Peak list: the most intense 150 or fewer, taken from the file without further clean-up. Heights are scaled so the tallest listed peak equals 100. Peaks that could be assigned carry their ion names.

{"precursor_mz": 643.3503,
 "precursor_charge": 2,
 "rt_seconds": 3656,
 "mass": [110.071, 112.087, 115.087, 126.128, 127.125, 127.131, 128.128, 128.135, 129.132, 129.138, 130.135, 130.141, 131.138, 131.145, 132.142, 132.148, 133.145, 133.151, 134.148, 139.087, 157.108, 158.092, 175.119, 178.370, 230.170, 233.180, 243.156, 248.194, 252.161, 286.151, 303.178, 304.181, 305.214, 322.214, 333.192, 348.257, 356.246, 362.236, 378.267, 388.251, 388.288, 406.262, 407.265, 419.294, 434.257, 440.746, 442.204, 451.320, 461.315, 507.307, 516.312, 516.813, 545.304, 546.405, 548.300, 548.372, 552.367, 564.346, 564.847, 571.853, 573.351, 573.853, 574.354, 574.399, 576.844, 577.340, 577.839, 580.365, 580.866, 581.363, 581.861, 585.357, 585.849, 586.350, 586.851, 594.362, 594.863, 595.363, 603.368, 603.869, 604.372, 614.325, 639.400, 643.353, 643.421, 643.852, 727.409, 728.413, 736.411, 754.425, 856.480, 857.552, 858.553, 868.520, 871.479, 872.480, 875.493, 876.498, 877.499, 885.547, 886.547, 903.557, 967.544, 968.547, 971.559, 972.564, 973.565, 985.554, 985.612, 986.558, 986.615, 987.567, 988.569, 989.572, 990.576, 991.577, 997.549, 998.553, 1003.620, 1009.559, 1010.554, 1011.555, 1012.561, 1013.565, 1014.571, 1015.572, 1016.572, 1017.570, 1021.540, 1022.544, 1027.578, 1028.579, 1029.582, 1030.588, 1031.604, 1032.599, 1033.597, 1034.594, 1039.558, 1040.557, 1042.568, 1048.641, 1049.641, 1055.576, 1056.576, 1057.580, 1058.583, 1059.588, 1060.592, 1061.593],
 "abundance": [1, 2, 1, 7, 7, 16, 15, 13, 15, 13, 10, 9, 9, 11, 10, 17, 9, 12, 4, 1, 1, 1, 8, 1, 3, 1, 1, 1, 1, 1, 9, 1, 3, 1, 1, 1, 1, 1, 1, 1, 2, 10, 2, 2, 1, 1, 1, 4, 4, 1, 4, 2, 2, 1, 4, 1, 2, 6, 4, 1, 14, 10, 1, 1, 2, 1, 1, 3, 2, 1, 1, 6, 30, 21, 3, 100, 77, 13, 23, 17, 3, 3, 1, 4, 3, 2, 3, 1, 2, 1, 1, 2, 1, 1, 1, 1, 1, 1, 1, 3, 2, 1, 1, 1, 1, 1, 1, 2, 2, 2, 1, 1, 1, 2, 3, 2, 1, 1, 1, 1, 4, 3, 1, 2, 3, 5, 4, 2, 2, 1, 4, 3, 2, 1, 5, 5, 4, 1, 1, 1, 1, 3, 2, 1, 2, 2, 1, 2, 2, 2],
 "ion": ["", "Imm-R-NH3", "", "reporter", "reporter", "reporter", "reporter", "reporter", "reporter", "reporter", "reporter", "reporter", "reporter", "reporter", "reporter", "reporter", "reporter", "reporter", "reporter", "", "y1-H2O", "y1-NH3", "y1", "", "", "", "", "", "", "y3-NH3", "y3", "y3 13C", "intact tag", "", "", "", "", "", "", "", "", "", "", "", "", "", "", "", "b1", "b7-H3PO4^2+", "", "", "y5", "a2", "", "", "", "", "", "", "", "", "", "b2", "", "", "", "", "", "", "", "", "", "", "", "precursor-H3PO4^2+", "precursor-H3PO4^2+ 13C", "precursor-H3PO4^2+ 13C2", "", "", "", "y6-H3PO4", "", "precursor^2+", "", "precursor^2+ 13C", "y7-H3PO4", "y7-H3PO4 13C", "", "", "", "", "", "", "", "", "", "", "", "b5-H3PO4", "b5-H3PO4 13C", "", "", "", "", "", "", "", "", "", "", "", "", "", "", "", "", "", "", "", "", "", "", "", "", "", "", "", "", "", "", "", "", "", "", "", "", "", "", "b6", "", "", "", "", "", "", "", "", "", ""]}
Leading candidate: [TMTpro]-RLS[Phospho]LEGAR
Confidence: almost certain
Modifications: a TMTpro tag on the N-terminus and phosphorylation on S3
Chemical formula: C45[13C]7H94N15[15N]2O18P
Share of listed intensity explained: 57%
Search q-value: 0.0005
Residues the ladder does not order: L4-E5

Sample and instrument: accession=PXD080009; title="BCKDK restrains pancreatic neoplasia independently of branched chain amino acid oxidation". Source organism: Mus musculus. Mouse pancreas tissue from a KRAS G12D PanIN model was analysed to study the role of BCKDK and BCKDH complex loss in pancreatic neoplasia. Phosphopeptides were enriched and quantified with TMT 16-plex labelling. The sample: material: pancreas tissue; extract: phosphopeptide enrichment (Fe-NTA). The proteins underwent trypsin digestion. The spectra come from Orbitrap Fusion Lumos, and fragmentation was by HCD.